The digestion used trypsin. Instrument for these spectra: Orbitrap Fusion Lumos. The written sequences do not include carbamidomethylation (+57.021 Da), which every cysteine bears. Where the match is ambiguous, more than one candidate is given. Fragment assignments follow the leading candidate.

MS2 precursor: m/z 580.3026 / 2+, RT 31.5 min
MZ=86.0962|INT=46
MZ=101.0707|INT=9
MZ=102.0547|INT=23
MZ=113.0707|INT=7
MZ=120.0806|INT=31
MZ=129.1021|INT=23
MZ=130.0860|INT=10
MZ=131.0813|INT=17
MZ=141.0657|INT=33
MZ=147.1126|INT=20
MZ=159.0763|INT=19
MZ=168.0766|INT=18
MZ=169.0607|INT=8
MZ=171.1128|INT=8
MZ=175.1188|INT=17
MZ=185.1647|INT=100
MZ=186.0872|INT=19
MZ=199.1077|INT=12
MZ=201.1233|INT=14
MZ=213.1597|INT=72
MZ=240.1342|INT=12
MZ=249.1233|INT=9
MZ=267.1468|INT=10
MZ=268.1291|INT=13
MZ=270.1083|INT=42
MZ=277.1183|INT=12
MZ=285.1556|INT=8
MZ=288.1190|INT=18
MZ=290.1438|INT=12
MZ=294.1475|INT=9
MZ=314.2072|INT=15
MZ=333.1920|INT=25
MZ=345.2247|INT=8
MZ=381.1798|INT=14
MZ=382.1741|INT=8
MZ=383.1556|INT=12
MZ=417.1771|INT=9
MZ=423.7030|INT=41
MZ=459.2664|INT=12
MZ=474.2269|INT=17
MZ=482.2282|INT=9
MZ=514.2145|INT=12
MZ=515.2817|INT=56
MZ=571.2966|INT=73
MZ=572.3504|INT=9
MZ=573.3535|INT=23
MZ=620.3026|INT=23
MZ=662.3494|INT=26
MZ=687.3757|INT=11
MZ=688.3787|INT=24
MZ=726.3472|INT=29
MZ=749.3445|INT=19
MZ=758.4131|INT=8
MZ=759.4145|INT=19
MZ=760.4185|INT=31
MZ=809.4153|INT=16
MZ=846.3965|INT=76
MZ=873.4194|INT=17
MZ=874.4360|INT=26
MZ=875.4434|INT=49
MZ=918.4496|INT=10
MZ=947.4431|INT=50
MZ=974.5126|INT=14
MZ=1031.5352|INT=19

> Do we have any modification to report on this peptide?
The answer is no.

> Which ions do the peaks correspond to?
147.1126,y1
333.1920,y2
620.3026,y5
749.3445,y6
846.3965,y7
423.7030,y7²⁺
947.4431,y8
474.2269,y8²⁺
213.1597,b2
314.2072,b3
129.1021,y1-H2O
130.0860,y1-NH3
185.1647,a2
571.2966,precursor-H2O²⁺
131.0813,int GT-CO
141.0657,int GT-H2O
159.0763,int GT
171.1128,int TP-CO
199.1077,int TP
201.1233,int VT
270.1083,int EGT-H2O
288.1190,int EGT
417.1771,int TEW
514.2145,int PEGTE
86.0962,imm(L/I)
102.0547,imm(E)

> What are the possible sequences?
1) IVTPEGTEWK, 99%
Apparently also in the isolation window: QGVDADINGLR (2+), giving y1 175.1188, b2 186.0872, b3 285.1556, y3 345.2247, y4 459.2664, y5 572.3504, y6 687.3757, y7 758.4131